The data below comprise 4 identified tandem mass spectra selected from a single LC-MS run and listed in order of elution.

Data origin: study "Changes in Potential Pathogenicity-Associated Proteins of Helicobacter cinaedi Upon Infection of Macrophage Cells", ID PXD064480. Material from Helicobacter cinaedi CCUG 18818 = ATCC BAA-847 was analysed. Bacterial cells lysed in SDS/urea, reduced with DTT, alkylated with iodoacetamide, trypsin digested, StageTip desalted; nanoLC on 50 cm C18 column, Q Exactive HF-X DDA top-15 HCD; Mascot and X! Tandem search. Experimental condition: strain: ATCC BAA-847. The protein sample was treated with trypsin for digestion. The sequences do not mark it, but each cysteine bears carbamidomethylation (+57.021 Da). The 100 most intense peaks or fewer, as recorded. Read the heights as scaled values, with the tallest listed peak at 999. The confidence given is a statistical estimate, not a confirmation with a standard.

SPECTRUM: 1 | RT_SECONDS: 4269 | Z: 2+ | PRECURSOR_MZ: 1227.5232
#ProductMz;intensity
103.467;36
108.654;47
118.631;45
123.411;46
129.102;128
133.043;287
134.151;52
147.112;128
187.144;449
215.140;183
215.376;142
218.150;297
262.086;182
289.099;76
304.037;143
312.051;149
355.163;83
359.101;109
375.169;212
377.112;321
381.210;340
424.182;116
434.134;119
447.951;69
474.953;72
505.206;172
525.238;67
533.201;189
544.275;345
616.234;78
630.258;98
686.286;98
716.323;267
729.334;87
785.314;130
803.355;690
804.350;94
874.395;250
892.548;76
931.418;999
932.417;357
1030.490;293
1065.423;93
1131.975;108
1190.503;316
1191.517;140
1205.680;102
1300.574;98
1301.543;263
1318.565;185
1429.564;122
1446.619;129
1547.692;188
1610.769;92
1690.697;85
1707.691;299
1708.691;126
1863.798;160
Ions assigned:
147.112: y1 +K
218.150: y2 +A
381.210: y3 +Y
544.275: y4 +Y
716.323: y6 +GD
803.355: y7 +S
874.395: y8 +A
931.418: y9 +G
1030.490: y10 +V
1190.503: y11 +C
1318.565: y12 +Q
1446.619: y13 +Q
1547.692: y14 +T
1707.691: y15 +C
1863.798: y17 +GV
215.140: b2 +TI
375.169: b3 +C
129.102: y1-18
1300.574: y12-18
1301.543: y12-17
1690.697: y15-17
630.258: b6-18
729.334: b7-18
187.144: a2
262.086: internal CT
359.101: internal CTN[+0.9840]-18
377.112: internal CTN[+0.9840]
434.134: internal CTN[+0.9840]G
133.043: imm. C(cam)
932.417: y9 13C
1708.691: y15 13C
Plausible peptides:
#1 TICTN[+0.9840]GVCTQQCVGASGDYYAK (strong)
Calculated monoisotopic mass: 2453.0297 Da
Explained intensity: 75%
Cleavages seen: 17 of 21

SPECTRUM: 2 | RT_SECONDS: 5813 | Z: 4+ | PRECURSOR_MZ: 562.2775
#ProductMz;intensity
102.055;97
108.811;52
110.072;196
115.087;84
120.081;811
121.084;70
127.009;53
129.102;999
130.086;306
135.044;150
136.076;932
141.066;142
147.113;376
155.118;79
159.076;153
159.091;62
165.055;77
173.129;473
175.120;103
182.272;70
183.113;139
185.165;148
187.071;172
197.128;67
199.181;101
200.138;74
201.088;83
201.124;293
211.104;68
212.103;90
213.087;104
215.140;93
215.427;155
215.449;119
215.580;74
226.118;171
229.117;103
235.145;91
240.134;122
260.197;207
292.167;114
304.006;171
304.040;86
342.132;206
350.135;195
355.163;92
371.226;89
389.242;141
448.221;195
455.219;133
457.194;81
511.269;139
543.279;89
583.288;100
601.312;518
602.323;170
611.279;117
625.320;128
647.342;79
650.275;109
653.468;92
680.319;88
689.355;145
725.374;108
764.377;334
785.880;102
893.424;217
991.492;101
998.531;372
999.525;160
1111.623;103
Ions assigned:
147.113: y1 +K
260.197: y2 +L
389.242: y3 +E
601.312: y5 +PD
764.377: y6 +Y
893.424: y7 +E
511.269: y8^2 +K
625.320: y10^2 +LD
725.374: y12^2 +SL
187.071: b2 +AD
350.135: b3 +Y
650.275: b6 +KN[+0.9840]G
129.102: y1-18
130.086: y1-17
371.226: y3-18
159.076: a2
173.129: internal SL-28
183.113: internal SL-18
201.124: internal SL
213.087: internal PD
229.117: internal LD
292.167: internal YK
342.132: internal PDE
448.221: internal KN[+0.9840]GF
102.055: imm. E
120.081: imm. F
136.076: imm. Y
121.084: imm. F 13C
Plausible peptides:
#1 ADYKN[+0.9840]GFSLLDKEYPDELK (strong)
Calculated monoisotopic mass: 2245.0790 Da
Explained intensity: 62%
Cleavages seen: 12 of 18

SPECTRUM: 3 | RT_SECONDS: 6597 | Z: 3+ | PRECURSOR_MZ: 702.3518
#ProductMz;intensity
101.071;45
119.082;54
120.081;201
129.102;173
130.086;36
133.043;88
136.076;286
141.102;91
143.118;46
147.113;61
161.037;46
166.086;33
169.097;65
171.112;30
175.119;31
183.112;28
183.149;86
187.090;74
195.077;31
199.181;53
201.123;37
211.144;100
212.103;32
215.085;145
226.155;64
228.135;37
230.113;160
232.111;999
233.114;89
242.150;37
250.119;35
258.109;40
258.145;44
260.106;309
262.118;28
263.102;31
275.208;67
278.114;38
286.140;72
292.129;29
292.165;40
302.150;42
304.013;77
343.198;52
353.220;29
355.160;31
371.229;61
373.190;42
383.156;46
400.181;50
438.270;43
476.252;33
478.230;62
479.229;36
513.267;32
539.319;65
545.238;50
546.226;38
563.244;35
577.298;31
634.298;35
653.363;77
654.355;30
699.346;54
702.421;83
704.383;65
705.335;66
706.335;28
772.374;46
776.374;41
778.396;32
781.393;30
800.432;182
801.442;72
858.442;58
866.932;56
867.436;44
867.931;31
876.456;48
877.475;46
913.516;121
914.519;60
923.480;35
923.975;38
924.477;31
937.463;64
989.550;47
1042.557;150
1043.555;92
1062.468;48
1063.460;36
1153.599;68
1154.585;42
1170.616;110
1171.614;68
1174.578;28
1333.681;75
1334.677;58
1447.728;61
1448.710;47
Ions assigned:
147.113: y1 +K
275.208: y2 +K
438.270: y3 +Y
539.319: y4 +T
653.363: y5 +N
800.432: y6 +F
913.516: y7 +I
1042.557: y8 +E
1170.616: y9 +Q
1333.681: y10 +Y
1447.728: y11 +N
866.932: y14^2 +N[+0.9840]GI
923.480: y15^2 +I
260.106: b2 +CV
373.190: b3 +I
545.238: b5 +N[+0.9840]G
772.374: b7 +IN
129.102: y1-18
130.086: y1-17
513.267: y8-17^2
1153.599: y9-17
577.298: y9-17^2
133.043: a1
232.111: a2
143.118: internal GI-28
171.112: internal GI
228.135: internal IN
230.113: internal QE-28
250.119: internal NY-28
258.109: internal QE
262.118: internal FN
278.114: internal NY
286.140: internal IN[+0.9840]G
292.129: internal YQ
292.165: internal YK
400.181: internal N[+0.9840]GIN
476.252: internal IFNT
101.071: imm. Q
120.081: imm. F
136.076: imm. Y
233.114: a2 13C
801.442: y6 13C
867.436: y14^2 13C
867.931: y14^2 13C2
914.519: y7 13C
923.975: y15^2 13C
924.477: y15^2 13C2
1043.555: y8 13C
1171.614: y9 13C
1334.677: y10 13C
Plausible peptides:
#1 CVIN[+0.9840]GINYQEIFNTYKK (strong)
Calculated monoisotopic mass: 2104.0299 Da
Explained intensity: 65%
Cleavages seen: 14 of 16

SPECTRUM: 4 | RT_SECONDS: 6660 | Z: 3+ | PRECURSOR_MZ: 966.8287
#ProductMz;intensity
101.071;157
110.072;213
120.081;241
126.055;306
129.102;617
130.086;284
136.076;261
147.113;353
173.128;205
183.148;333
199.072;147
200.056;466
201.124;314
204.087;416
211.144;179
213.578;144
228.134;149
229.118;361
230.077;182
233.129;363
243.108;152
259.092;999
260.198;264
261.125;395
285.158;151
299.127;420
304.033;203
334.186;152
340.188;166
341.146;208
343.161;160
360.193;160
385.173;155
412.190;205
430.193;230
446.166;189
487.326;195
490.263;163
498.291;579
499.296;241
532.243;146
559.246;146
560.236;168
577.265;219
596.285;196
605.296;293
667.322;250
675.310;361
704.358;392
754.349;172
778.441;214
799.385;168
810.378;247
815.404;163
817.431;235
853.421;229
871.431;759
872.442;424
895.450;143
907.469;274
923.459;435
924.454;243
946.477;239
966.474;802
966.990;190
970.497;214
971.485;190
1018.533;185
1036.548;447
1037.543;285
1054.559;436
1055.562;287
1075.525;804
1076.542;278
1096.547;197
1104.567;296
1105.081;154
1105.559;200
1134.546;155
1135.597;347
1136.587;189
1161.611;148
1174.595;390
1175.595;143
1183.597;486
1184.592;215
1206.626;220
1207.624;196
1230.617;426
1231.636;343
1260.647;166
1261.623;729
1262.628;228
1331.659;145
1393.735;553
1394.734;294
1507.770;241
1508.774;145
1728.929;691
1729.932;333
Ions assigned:
147.113: y1 +K
260.198: y2 +L
487.326: y4 +NI
778.441: y6 +YQ
1054.559: y8 +FE
1183.597: y9 +E
1393.735: y11 +PL
1507.770: y12 +N
1104.567: y18^2
229.118: b2 +ID
343.161: b3 +N
430.193: b4 +S
577.265: b5 +F
129.102: y1-18
130.086: y1-17
1036.548: y8-18
559.246: b5-18
560.236: b5-17
201.124: a2
340.188: internal PLE
101.071: imm. Q
120.081: imm. F
136.076: imm. Y
1037.543: y8-18 13C
1055.562: y8 13C
1184.592: y9 13C
1394.734: y11 13C
1508.774: y12 13C
Plausible peptides:
#1 IDNSFLNQSDKKNPLEFEYQNILK picked at isotope +1 (very strong)
Calculated monoisotopic mass: 2896.4607 Da
Explained intensity: 28%
Cleavages seen: 13 of 23